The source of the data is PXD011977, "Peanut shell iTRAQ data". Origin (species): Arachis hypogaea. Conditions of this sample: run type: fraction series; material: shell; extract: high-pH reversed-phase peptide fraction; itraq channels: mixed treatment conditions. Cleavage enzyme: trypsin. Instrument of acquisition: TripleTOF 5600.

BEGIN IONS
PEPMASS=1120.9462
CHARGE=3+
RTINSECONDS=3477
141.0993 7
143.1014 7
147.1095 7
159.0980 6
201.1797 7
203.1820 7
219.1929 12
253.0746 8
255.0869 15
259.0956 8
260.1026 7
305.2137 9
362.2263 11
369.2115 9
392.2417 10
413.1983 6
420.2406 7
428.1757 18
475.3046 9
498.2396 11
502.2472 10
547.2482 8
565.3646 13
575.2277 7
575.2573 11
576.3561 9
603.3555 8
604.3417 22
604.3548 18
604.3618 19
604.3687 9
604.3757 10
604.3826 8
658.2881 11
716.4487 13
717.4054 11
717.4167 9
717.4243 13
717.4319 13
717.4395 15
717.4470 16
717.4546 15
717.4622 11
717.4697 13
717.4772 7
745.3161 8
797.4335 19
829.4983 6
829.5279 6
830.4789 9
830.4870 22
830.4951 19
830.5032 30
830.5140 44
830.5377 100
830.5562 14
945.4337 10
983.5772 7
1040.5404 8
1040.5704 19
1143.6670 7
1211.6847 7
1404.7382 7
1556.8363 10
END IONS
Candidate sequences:
#1 [+304.2054]-GLELIPSENFTSLSVMQAVGSVMTNK[+304.2054] (very likely, 90%)
Mods: an iTRAQ 8-plex tag on the N-terminus and an iTRAQ 8-plex tag on K26; Formula: C133[13C]14H246N36[15N]2O46S2; Calculated mass: 3359.7930 Da; Error: +7.1 ppm; Matched intensity: 28%; Cleavages seen: 7 of 25; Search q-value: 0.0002; Source protein: Serine hydroxymethyltransferase (Ahy_B07g086518, A0A444Y9V9); Location: 67-92; Residues whose order the peaks leave open: G1-E3, P6-E8, N9-V19, G20-V22, M23-T24, N25-K26
Fragment ions:
- 305.2137: whole tag
- 428.1757: PSEN internal
- 565.3646: y2+
- 576.3561: a3+
- 604.3618: b3+
- 717.4470: b4+
- 797.4335: y4+
- 830.5377: b5+
- 1040.5704: y7+
- 1143.6670: b8+